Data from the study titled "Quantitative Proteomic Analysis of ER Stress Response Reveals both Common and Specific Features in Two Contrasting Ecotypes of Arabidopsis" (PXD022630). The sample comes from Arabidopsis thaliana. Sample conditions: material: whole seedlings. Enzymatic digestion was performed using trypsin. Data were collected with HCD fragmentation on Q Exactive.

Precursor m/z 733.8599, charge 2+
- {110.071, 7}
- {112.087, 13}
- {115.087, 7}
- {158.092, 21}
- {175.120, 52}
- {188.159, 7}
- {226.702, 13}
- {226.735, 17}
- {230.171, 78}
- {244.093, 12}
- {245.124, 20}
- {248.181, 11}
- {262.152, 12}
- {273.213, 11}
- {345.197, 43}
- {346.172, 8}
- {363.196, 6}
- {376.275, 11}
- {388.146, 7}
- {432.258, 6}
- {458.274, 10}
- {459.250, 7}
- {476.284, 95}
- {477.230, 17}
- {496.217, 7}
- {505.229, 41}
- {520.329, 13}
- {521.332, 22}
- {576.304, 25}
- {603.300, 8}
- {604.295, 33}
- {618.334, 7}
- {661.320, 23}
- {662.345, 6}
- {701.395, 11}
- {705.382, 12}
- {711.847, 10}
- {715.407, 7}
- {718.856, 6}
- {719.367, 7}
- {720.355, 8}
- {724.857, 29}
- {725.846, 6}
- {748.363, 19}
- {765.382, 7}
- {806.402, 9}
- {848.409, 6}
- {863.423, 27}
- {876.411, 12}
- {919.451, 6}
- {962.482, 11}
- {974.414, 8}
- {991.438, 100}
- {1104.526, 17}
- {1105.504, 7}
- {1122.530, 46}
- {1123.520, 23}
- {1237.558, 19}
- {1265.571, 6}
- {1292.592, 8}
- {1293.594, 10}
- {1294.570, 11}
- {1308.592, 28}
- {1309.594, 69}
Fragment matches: b7 (991.438), y4 (476.284), whole tag (230.171), y1 (175.120), y10 (1122.530), b1 (345.197), b2 (505.229), b3 (604.295), precursor-H2O++ (724.857), y8 (863.423), a3 (576.304), b4 (661.320), y10 isotope (1123.520), y1-NH3 (158.092), y2-NH3 (245.124), b8 (1104.526), a2 (477.230), Imm-R-NH3 (112.087), b6 (876.411), y2 (262.152), internal QD (244.093), y9 (962.482), b10 isotope (1293.594), y4-H2O (458.274), y7 (806.402), b10 (1292.592), b7-NH3 (974.414), y3-NH3 (346.172), y10-NH3 (1105.504), internal GSQD (388.146), y6 (719.367), a6 (848.409), y3 (363.196)
First choice: (tmt)-DC(cam)VGSQDLTSR
Confidence: high, 90%
Runners-up: nothing close
Modifications: a TMT 6/10/11-plex tag on the N-terminus and carbamidomethylation on C2
Precursor mass error: +1.3 ppm
Matched intensity: 69%
Bonds covered: 10 of 10
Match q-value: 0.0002
Observed mass: 1465.705 Da
Order not shown by the fragments: none